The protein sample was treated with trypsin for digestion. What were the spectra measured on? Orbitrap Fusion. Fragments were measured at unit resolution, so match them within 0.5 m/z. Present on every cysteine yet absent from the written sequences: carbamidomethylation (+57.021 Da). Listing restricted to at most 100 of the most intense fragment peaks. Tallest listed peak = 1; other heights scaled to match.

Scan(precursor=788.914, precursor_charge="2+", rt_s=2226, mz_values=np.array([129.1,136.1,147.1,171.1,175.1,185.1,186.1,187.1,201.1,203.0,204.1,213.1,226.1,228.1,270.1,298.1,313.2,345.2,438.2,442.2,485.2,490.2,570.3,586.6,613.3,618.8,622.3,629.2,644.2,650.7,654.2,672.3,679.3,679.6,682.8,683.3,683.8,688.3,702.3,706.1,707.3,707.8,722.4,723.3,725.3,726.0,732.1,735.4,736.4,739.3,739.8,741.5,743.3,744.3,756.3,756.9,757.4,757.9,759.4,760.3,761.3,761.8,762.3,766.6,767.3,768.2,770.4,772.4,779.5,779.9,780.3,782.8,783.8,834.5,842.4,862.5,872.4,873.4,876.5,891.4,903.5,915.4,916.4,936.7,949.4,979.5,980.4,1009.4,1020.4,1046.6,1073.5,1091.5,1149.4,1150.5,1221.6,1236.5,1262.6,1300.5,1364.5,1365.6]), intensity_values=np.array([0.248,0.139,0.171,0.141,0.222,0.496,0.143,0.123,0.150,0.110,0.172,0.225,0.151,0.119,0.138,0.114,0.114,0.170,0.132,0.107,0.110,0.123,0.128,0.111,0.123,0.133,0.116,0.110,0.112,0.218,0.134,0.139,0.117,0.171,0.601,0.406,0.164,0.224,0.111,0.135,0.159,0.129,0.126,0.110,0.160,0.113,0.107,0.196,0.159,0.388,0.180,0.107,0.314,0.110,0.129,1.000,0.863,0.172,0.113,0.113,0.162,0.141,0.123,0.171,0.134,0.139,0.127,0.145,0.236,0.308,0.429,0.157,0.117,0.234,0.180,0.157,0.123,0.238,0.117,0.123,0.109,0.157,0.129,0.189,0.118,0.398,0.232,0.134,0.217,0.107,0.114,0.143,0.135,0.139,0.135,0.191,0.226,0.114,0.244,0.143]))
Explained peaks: 147.1: y1 | 204.1: y2 | 438.2: y4 | 743.3: y7 | 842.4: y8 | 979.5: y9 | 490.2: y9^2 | 1149.4: y11 | 1236.5: y12 | 618.8: y12^2 | 1364.5: y14 | 682.8: y14^2 | 739.3: y15^2 | 213.1: b2 | 270.1: b3 | 485.2: b6 | 735.4: b8 | 834.5: b9 | 891.4: b10 | 129.1: y1-18 | 725.3: y7-18 | 185.1: a2 | 313.2: a4 | 780.3: precursor-18^2 | 744.3: y7+i | 980.4: y9+i | 1365.6: y14+i
Proposed peptides:
- VIGASGIHVGTM[Oxidation]SFGK 99%
Modified residues: oxidation on M12 | Chemical formula: C69H113N19O21S | Monoisotopic mass: 1575.8079 Da | Bonds covered: 13 of 15 | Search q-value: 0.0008 | Order not shown by the fragments: T11-M12, S13-F14